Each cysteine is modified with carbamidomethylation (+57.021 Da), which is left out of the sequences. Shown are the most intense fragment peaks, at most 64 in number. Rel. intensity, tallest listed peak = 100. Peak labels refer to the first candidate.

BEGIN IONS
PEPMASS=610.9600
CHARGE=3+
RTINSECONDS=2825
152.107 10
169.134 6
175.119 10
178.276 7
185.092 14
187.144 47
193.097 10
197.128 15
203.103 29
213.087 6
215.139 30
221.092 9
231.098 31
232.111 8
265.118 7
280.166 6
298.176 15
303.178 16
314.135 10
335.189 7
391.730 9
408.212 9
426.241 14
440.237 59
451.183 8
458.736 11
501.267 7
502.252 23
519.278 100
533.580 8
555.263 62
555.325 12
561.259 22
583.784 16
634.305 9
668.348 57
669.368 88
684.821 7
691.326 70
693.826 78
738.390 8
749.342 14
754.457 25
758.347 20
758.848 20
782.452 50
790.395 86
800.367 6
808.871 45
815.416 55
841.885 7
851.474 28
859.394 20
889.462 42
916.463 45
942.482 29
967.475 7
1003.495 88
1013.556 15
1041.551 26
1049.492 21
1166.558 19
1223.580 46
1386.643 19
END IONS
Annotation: y1+ at 175.119; y2+ at 303.178; y3+ at 440.237; y4+ at 555.263; y5+ at 668.348; y6+ at 815.416; y6++ at 408.212; y7+ at 916.463; y7++ at 458.736; y8+ at 1003.495; y8++ at 502.252; y9+ at 1166.558; y9++ at 583.784; y10+ at 1223.580; y11+ at 1386.643; y11++ at 693.826; y12++ at 758.347; y13++ at 808.871; y14++ at 859.394; b2+ at 215.139; y11-H2O++ at 684.821; y12-H2O++ at 749.342; b2-H2O+ at 197.128; b3-H2O+ at 298.176; a2+ at 187.144; int. TT-H2O at 185.092; int. YG-CO at 193.097; int. TT at 203.103; int. TE-H2O at 213.087; int. YG at 221.092; int. TE at 231.098; int. TEYG at 451.183; y12++ M+1 at 758.848
Best match: LTTEYGYSTFIDHQR
Assignment confidence: 0.99
Modifications: none
Chemical formula: C82H119N21O27
Theoretical neutral mass: 1829.8584 Da
Matched intensity: 56%
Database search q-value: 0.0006
Protein match: DNA replication licensing factor MCM3 (MCM3, P24279)
Residues the ladder does not order: none
Probably co-isolated: LRGDINICVVGDPSTSK, charge 3, m/z 610.98; its peaks: y5+ at 519.278; b5+ at 555.325; y6+ at 634.305; b6+ at 669.368; y7+ at 691.326; b7+ at 782.452; y8+ at 790.395; y9+ at 889.462; b8+ at 942.482; b9+ at 1041.551; y10+ at 1049.492

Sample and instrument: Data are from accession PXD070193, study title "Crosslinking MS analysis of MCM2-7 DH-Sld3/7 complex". Organism: Saccharomyces cerevisiae. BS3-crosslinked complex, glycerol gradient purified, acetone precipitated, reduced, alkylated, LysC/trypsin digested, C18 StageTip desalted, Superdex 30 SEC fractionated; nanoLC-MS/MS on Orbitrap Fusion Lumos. The sample: run type: fraction series; material: purified MCM2-7 double hexamer-Sld3/Sld7 protein complex; treatment: BS3 crosslinking; dose: 5 mM BS3; extract: tryptic peptides, size exclusion enriched crosslinked peptides; fraction: SEC fraction 10. Digest: trypsin. Spectra were acquired on Orbitrap Fusion Lumos.